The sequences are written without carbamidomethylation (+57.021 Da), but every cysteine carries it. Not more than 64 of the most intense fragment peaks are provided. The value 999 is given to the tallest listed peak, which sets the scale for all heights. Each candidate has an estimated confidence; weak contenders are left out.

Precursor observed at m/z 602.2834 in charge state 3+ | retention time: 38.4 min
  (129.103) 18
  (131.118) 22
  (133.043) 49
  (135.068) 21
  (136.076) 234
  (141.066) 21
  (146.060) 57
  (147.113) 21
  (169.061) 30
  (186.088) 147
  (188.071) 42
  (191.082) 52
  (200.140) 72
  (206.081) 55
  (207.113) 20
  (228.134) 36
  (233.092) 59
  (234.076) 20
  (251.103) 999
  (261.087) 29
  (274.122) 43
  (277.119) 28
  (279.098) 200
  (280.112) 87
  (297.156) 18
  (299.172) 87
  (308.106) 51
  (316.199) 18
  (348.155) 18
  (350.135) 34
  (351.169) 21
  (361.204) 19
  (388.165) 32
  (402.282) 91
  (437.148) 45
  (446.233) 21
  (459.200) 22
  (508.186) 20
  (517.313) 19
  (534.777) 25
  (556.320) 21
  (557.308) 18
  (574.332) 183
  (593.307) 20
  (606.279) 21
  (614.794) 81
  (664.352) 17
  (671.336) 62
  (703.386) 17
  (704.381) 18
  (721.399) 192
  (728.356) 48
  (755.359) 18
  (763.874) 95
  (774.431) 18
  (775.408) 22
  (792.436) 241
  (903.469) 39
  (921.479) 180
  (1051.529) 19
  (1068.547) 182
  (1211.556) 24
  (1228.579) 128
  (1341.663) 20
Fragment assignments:
147.113,y1
402.282,y3
517.313,y4
574.332,y5
721.399,y6
361.204,y6^2
792.436,y7
921.479,y8
1068.547,y9
534.777,y9^2
1228.579,y10
614.794,y10^2
1341.663,y11
671.336,y11^2
728.356,y12^2
763.874,y13^2
279.098,b2
350.135,b3
129.103,y1-H2O
556.320,y5-H2O
557.308,y5-NH3
703.386,y6-H2O
774.431,y7-H2O
775.408,y7-NH3
903.469,y8-H2O
1051.529,y9-NH3
1211.556,y10-NH3
606.279,y10-NH3^2
755.359,y13-NH3^2
261.087,b2-H2O
251.103,a2
186.088,int(AN)
200.140,int(NL-CO)
228.134,int(NL)
274.122,int(LC)
277.119,int(FE)
280.112,int(CF-CO)
299.172,int(ANL)
308.106,int(CF)
348.155,int(FEA)
388.165,int(NLC)
437.148,int(CFE)
459.200,int(ANLC)
508.186,int(CFEA)
133.043,immonium C(cam)
136.076,immonium Y
Likeliest peptide: DYANLCFEAFGDRVK
Reliability: 99%
Other possibilities: none found
Theoretical neutral mass: 1803.8250 Da | Mass error: +1.9 ppm | Intensity explained: 88% | Cleavages seen: 12 of 14 | Measured neutral mass: 1803.828 Da

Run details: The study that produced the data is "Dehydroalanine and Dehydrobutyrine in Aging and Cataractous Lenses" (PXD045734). Organism(s): Homo sapiens. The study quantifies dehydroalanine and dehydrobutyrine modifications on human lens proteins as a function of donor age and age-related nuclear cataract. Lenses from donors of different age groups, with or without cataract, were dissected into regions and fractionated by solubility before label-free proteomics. Recorded for this sample: material: lens fiber cells; extract: urea-insoluble fraction. The proteins had been digested by trypsin. Spectra from Q Exactive, fragmentation method HCD.